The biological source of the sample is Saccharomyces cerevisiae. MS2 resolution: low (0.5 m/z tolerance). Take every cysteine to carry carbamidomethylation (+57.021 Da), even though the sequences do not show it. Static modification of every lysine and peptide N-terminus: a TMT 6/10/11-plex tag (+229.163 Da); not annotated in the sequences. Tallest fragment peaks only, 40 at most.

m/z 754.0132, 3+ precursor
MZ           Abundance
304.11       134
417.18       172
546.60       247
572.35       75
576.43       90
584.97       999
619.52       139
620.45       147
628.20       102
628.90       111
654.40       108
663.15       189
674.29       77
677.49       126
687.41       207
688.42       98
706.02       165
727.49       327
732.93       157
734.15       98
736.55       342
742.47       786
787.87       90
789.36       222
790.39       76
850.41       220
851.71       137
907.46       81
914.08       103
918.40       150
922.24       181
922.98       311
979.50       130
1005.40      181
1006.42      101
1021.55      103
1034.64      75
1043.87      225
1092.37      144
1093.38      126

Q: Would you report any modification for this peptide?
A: Yes, it has oxidation on M9.

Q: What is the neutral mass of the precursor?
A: Neutral mass: 2259.018 Da; formula: (m/z − 1.00728) × 3.

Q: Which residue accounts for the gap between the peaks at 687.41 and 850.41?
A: With a residue mass of 163.06, tyrosine (Y) matches the gap of 163.00.

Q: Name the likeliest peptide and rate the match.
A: {"AGITDYGNM(ox)SSEDQELER": 0.99}

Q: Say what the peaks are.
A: 304.11 y2 | 417.18 y3 | 546.60 y9(2+) | 572.35 b4 | 584.97 b9(2+) | 620.45 y10(2+) | 628.20 b10(2+) | 674.29 y5 | 677.49 y11(2+) | 687.41 b5 | 688.42 b5 13C | 706.02 y12(2+) | 727.49 b12-H2O(2+) | 736.55 b12(2+) | 789.36 y6 | 790.39 y6 13C | 850.41 b6 | 907.46 b7 | 918.40 y7 | 922.24 b15(2+) | 1005.40 y8 | 1006.42 y8 13C | 1021.55 b8 | 1034.64 b17-H2O(2+) | 1043.87 b17(2+) | 1092.37 y9 | 1093.38 y9 13C

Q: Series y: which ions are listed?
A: y2, y3, y5, y6, y7, y8, y9, y10, y11 and y12.

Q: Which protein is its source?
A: Transcription elongation factor SPT6 (SPT6, P23615), residues 331 to 348.

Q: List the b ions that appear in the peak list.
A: b4, b5, b6, b7, b8, b9, b10, b12, b15 and b17.

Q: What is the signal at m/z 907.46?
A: The signal at m/z 907.46 corresponds to b7, namely the first 7 residues (AGITDYG), charge 1+.